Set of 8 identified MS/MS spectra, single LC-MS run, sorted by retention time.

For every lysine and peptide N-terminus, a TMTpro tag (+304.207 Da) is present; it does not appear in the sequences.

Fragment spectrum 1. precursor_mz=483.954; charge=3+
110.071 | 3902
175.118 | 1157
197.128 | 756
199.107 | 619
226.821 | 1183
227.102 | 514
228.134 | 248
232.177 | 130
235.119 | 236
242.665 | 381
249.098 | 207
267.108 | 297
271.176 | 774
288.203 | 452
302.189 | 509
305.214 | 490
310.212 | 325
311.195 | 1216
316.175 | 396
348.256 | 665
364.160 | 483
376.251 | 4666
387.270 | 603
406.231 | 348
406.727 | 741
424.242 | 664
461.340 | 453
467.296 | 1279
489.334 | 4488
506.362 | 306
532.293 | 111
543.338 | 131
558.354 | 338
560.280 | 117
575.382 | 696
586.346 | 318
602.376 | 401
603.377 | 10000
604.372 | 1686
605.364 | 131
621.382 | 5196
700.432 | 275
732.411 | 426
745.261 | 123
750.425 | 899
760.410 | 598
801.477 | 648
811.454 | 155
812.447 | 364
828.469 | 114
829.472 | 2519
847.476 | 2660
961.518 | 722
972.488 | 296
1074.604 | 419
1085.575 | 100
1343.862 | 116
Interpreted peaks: 175.12 is y1; 288.20 is y2; 387.27 is y3; 242.67 is y4 2+; 621.38 is y5; 311.20 is y5 2+; 750.43 is y6; 847.48 is y7; 424.24 is y7 2+; 961.52 is y8; 1074.60 is y9; 376.25 is b1; 489.33 is b2; 603.38 is b3; 700.43 is b4; 829.47 is b5; 532.29 is b7 2+; 271.18 is y2-NH3; 467.30 is y4-NH3; 732.41 is y6-H2O; 586.35 is b3-NH3; 811.45 is b5-H2O; 812.45 is b5-NH3; 348.26 is a1; 461.34 is a2; 575.38 is a3; 801.48 is a5; 197.13 is internal PV; 199.11 is internal PE-CO; 227.10 is internal PE; 228.13 is internal LN; 235.12 is internal HP; 249.10 is internal EH-H2O; 267.11 is internal EH; 310.21 is internal PVI; 364.16 is internal PEH; 560.28 is internal PEHPV; 110.07 is H immonium; 305.21 is whole tag
Rank 1: ALNPEHPVIR
P(correct): 0.99
Share of listed intensity explained: 87%
Cleavages seen: 9 of 9
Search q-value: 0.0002
Precursor neutral mass: 1448.840 Da
Residues whose order the peaks leave open: none

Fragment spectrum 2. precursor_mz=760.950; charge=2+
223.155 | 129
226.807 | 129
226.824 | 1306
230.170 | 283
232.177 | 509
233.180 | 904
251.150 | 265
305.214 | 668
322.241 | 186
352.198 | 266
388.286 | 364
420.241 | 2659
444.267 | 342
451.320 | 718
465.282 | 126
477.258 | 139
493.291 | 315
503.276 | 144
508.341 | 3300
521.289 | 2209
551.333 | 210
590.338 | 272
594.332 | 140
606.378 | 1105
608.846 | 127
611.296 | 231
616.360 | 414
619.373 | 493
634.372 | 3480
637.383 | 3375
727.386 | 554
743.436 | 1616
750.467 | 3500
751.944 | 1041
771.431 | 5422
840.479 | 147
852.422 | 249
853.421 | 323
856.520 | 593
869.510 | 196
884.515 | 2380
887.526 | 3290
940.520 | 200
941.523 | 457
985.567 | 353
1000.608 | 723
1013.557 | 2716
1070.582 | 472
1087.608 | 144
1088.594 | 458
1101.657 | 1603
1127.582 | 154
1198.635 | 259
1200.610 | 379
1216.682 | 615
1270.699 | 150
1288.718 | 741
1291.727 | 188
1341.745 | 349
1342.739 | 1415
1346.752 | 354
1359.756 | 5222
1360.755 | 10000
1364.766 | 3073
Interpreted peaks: 451.32 is y1; 508.34 is y2; 637.38 is y3; 750.47 is y4; 887.53 is y5; 444.27 is y5 2+; 1000.61 is y6; 1101.66 is y7; 551.33 is y7 2+; 420.24 is b1; 521.29 is b2; 634.37 is b3; 771.43 is b4; 884.52 is b5; 1013.56 is b6; 1070.58 is b7; 619.37 is y3-H2O; 869.51 is y5-H2O; 503.28 is b2-H2O; 616.36 is b3-H2O; 493.29 is a2; 606.38 is a3; 743.44 is a4; 856.52 is a5; 985.57 is a6; 751.94 is p-H2O 2+; 223.16 is internal LH-CO; 251.15 is internal LH; 352.20 is internal TLH; 465.28 is internal TLHL; 305.21 is whole tag
Rank 1: DTLHLEGK
P(correct): 0.99
Share of listed intensity explained: 60%
Cleavages seen: 7 of 7
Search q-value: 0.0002
Precursor neutral mass: 1519.885 Da
Residues whose order the peaks leave open: none

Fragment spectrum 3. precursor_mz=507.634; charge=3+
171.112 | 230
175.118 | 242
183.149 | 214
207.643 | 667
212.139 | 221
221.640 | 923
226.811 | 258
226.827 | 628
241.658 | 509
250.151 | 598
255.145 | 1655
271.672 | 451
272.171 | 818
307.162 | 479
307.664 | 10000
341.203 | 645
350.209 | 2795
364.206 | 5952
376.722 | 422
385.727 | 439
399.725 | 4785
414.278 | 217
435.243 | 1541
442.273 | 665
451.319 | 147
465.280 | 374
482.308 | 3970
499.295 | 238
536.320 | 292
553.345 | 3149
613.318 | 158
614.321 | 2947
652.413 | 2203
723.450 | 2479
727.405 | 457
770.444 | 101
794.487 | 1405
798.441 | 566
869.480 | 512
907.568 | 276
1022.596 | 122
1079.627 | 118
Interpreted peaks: 175.12 is y1; 272.17 is y2; 482.31 is y4; 241.66 is y4 2+; 553.35 is y5; 652.41 is y6; 723.45 is y7; 794.49 is y8; 907.57 is y9; 1022.60 is y10; 1079.63 is y11; 442.27 is b1; 221.64 is b1 2+; 499.30 is b2; 250.15 is b2 2+; 614.32 is b3; 307.66 is b3 2+; 727.41 is b4; 364.21 is b4 2+; 798.44 is b5; 399.73 is b5 2+; 869.48 is b6; 435.24 is b6 2+; 255.15 is y2-NH3; 465.28 is y4-NH3; 536.32 is y5-NH3; 414.28 is a1; 770.44 is a5; 171.11 is internal AV
Rank 1: HGDLAAVAPLPR
P(correct): 0.99
Share of listed intensity explained: 86%
Cleavages seen: 10 of 11
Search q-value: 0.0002
Precursor neutral mass: 1519.880 Da
Residues whose order the peaks leave open: P9-L10

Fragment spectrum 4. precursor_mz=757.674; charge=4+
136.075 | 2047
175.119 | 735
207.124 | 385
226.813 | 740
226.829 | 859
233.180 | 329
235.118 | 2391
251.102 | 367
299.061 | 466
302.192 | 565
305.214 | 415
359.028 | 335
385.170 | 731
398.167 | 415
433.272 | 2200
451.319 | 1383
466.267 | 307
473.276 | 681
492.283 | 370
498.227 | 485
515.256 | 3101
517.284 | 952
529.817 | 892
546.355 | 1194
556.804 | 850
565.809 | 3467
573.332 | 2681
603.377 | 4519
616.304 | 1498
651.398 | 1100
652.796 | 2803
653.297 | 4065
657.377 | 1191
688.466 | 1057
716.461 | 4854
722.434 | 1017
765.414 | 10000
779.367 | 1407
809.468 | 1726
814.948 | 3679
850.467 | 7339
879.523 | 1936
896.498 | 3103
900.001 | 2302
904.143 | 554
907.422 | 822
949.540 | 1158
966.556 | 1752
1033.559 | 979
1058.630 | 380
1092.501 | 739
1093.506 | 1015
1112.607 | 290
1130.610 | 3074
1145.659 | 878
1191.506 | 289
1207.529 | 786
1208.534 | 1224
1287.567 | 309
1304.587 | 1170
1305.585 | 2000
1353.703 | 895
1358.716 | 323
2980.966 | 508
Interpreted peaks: 651.40 is y3; 722.43 is y4; 809.47 is y5; 896.50 is y6; 1033.56 is y7; 517.28 is y7 2+; 1130.61 is y8; 565.81 is y8 2+; 473.28 is b5 2+; 1058.63 is b6; 529.82 is b6 2+; 1145.66 is b7; 573.33 is b7 2+; 657.38 is b9 2+; 765.41 is b11 2+; 814.95 is b12 2+; 850.47 is b13 2+; 900.00 is b14 2+; 949.54 is b15 2+; 1112.61 is y8-H2O; 556.80 is y8-H2O 2+; 207.12 is internal PH-CO; 235.12 is internal PH; 385.17 is internal PATD; 305.21 is whole tag
Rank 1: RLENQLSPATDVAVVPHSSAAKE
P(correct): 0.99
Share of listed intensity explained: 51%
Cleavages seen: 14 of 22
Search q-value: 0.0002
Precursor neutral mass: 3026.667 Da
Residues whose order the peaks leave open: R1-Q5, P8-A9, T10-D11, A21-E23

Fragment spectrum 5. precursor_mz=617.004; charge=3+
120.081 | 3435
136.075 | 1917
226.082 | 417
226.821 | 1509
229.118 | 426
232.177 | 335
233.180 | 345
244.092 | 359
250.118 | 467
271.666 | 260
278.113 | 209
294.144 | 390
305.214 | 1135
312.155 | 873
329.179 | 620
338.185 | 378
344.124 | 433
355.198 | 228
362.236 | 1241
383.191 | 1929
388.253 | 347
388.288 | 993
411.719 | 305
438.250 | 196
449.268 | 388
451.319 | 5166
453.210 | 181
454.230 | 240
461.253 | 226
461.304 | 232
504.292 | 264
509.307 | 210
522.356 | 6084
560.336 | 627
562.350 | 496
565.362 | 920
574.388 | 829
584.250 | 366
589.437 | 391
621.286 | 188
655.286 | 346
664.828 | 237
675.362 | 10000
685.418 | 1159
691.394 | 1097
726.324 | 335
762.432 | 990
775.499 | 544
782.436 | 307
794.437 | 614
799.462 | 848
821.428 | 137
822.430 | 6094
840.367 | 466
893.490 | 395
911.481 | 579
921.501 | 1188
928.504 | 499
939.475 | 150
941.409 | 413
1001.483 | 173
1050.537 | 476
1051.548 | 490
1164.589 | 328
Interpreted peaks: 451.32 is y1; 522.36 is y2; 685.42 is y3; 799.46 is y4; 928.50 is y5; 362.24 is b1; 560.34 is b3; 675.36 is b4; 822.43 is b5; 921.50 is b6; 1050.54 is b7; 1164.59 is b8; 782.44 is y4-NH3; 911.48 is y5-NH3; 794.44 is a5; 226.08 is internal EN-H2O; 229.12 is internal VE; 244.09 is internal EN; 250.12 is internal NY-CO; 278.11 is internal NY; 120.08 is F immonium; 136.08 is Y immonium; 305.21 is whole tag; 1051.55 is b7 13C
Rank 1: GPTDFVENYAK
P(correct): 0.99
Share of listed intensity explained: 69%
Cleavages seen: 9 of 10
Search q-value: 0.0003
Precursor neutral mass: 1847.990 Da
Residues whose order the peaks leave open: P2-T3

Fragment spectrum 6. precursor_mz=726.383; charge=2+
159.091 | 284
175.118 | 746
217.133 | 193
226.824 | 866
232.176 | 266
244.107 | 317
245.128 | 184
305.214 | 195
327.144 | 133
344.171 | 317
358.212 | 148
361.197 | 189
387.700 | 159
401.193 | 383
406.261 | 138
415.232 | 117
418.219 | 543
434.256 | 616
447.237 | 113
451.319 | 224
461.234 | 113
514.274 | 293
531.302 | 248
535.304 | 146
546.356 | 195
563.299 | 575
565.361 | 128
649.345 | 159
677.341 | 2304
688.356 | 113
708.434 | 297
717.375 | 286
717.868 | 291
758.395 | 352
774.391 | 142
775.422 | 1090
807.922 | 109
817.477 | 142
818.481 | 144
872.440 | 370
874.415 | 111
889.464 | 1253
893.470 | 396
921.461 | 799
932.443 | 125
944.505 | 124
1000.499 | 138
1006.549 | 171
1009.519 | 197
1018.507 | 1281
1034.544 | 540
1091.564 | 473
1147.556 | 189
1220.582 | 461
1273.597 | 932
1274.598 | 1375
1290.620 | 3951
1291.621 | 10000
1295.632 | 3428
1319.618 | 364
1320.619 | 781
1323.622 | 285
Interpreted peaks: 175.12 is y1; 361.20 is y2; 418.22 is y3; 531.30 is y4; 775.42 is y6; 889.46 is y7; 1018.51 is y8; 434.26 is b1; 563.30 is b2; 677.34 is b3; 774.39 is b4; 921.46 is b5; 1034.54 is b6; 1091.56 is b7; 344.17 is y2-NH3; 401.19 is y3-NH3; 514.27 is y4-NH3; 758.40 is y6-NH3; 872.44 is y7-NH3; 1000.50 is y8-H2O; 406.26 is a1; 535.30 is a2; 649.35 is a3; 893.47 is a5; 1006.55 is a6; 717.38 is p-H2O 2+; 717.87 is p-NH3 2+; 358.21 is internal PFL; 415.23 is internal PFLG; 159.09 is W immonium; 305.21 is whole tag
Rank 1: EENPFLGWR
P(correct): 0.99
Share of listed intensity explained: 37%
Cleavages seen: 8 of 8
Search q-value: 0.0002
Precursor neutral mass: 1450.751 Da
Residues whose order the peaks leave open: none

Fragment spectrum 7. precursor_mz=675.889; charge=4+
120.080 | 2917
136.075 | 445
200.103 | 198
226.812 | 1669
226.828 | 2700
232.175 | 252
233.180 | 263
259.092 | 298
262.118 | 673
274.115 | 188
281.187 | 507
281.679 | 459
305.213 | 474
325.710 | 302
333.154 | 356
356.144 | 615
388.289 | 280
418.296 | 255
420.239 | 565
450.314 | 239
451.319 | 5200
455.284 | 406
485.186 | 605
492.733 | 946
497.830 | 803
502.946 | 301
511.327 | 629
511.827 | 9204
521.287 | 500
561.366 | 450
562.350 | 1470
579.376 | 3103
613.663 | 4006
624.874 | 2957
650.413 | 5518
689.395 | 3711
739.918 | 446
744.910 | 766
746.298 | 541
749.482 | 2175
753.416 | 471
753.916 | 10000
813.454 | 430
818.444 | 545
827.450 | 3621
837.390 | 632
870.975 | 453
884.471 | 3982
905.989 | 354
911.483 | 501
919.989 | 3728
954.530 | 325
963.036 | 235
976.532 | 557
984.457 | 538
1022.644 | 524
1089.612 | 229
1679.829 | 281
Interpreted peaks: 451.32 is y1; 579.38 is y2; 650.41 is y3; 325.71 is y3 2+; 749.48 is y4; 420.24 is b1; 455.28 is b3 2+; 1022.64 is b4; 511.83 is b4 2+; 624.87 is b6 2+; 689.40 is b7 2+; 753.92 is b8 2+; 827.45 is b9 2+; 884.47 is b10 2+; 919.99 is b11 2+; 976.53 is b12 2+; 561.37 is y2-H2O; 562.35 is y2-NH3; 281.68 is y2-NH3 2+; 744.91 is b8-H2O 2+; 818.44 is b9-H2O 2+; 911.48 is b11-NH3 2+; 200.10 is internal AQ; 259.09 is internal EE; 262.12 is internal FN; 333.15 is internal FNA; 356.14 is internal PEE; 485.19 is internal PEEE; 746.30 is internal PEEEFN; 120.08 is F immonium; 305.21 is whole tag
Rank 1: DKGLPEEEFNALVAQK
P(correct): 0.99
Share of listed intensity explained: 78%
Cleavages seen: 13 of 15
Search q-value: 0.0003
Precursor neutral mass: 2699.527 Da
Residues whose order the peaks leave open: K2-G3, P5-E6

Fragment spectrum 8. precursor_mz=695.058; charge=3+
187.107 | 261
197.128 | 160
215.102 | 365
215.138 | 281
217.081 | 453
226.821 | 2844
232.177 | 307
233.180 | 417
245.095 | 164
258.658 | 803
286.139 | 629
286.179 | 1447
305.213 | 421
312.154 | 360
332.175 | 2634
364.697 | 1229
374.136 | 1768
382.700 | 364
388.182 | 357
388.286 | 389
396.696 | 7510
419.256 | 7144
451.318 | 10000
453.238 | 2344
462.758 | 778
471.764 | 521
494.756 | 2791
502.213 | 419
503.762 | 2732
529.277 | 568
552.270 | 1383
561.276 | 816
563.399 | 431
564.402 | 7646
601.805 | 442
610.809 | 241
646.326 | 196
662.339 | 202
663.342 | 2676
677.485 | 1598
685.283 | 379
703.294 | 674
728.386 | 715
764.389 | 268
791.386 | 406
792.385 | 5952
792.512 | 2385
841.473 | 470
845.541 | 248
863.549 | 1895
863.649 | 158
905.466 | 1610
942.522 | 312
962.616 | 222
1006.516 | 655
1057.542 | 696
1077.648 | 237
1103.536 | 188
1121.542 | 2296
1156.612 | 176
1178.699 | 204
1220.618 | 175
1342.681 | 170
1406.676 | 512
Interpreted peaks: 451.32 is y1; 564.40 is y2; 677.49 is y3; 792.51 is y4; 863.55 is y5; 962.62 is y6; 1077.65 is y7; 1178.70 is y8; 419.26 is b1; 663.34 is b3; 792.39 is b4; 905.47 is b5; 1006.52 is b6; 1121.54 is b7; 1220.62 is b8; 1406.68 is b10; 845.54 is y5-H2O; 728.39 is b4-CH4SO; 841.47 is b5-CH4SO; 942.52 is b6-CH4SO; 1057.54 is b7-CH4SO; 1103.54 is b7-H2O; 1156.61 is b8-CH4SO; 1342.68 is b10-CH4SO; 764.39 is a4; 187.11 is internal DV-CO; 197.13 is internal LT-H2O; 215.10 is internal DV; 215.14 is internal LT; 217.08 is internal TD; 245.10 is internal PM(ox); 286.14 is internal DVA; 374.14 is internal PM(ox)E; 703.29 is internal PM(ox)ELTD; 305.21 is whole tag
Rank 1: NPM(ox)ELTDVADLLK
P(correct): 0.99
Share of listed intensity explained: 62%
Cleavages seen: 11 of 12
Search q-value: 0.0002
Precursor neutral mass: 2082.152 Da
Residues whose order the peaks leave open: P2-M3

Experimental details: The protease used was trypsin. The mass spectrometer was Orbitrap Fusion Lumos.